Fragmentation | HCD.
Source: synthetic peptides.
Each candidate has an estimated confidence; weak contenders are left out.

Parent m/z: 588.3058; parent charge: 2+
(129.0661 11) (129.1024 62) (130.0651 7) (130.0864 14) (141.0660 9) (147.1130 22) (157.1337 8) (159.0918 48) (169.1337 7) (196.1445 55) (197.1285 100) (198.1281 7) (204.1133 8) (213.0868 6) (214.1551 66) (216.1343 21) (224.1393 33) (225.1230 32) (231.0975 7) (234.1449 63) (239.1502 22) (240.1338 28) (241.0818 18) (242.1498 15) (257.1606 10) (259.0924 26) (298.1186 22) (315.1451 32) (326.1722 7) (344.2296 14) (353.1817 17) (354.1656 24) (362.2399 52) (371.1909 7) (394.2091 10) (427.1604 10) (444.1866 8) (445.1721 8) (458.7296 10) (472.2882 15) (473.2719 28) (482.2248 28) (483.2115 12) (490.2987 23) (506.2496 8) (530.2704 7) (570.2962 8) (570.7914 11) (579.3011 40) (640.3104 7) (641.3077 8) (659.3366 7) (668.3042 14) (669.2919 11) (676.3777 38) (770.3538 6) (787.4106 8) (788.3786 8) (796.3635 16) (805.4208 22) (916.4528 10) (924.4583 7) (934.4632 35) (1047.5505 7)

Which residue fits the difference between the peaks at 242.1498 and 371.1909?
Measured gap 129.0411 versus residue mass 129.0426: a match to glutamate (E).

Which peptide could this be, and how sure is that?
QLEEWQKSK
Probability correct: 99%

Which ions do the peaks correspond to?
y1-H2O+ (129.1024); y1-NH3+ (130.0864); y1+ (147.1130); imm(W) (159.0918); a2+ (214.1551); y2-H2O+ (216.1343); b2-H2O+ (224.1393); b2-NH3+ (225.1230); internal EE-CO (231.0975); y2+ (234.1449); internal EE-H2O (241.0818); b2+ (242.1498); internal QK (257.1606); internal EE (259.0924); internal WQ (315.1451); y3-H2O+ (344.2296); b3-H2O+ (353.1817); b3-NH3+ (354.1656); y3+ (362.2399); b3+ (371.1909); y6-H2O++ (394.2091); internal EEW-H2O (427.1604); internal EWQ (444.1866); internal EEW (445.1721); y7-H2O++ (458.7296); y4-H2O+ (472.2882); y4-NH3+ (473.2719); b4-H2O+ (482.2248); b4-NH3+ (483.2115); y4+ (490.2987); b8-H2O++ (506.2496); internal WQKS (530.2704); p-H2O++ (579.3011); b5-H2O+ (668.3042); b5-NH3+ (669.2919); y5+ (676.3777); y6-H2O+ (787.4106); b6-H2O+ (796.3635); y6+ (805.4208); y7-H2O+ (916.4528); b7-H2O+ (924.4583); y7+ (934.4632); y8+ (1047.5505)

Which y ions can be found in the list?
y1, y2, y3, y4, y5, y6, y7 and y8.

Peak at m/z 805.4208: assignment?
Assignment for m/z 805.4208: y6+, i.e. the last 6 residues (EWQKSK), charge 1+.

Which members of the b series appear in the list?
b2 and b3.